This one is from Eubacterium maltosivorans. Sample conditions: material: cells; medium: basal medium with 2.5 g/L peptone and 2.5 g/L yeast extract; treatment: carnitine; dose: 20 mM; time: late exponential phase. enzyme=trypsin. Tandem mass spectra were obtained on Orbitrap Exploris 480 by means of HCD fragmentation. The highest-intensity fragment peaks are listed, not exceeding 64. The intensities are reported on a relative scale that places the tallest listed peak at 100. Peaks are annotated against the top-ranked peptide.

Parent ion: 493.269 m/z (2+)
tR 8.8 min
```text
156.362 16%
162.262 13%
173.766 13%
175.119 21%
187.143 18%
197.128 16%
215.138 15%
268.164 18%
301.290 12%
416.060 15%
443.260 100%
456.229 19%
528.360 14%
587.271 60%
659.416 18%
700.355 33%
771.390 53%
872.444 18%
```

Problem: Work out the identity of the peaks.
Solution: 175.119 is y1 +R, 456.229 is y4 +GSH, 587.271 is y5 +M, 700.355 is y6 +I, 771.390 is y7 +A, 872.444 is y8 +T, 215.138 is b2 +IT, 197.128 is b2-H2O, 268.164 is b3-H2O, 187.143 is a2

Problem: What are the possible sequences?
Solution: ITAIMGSHR (strong, 90%)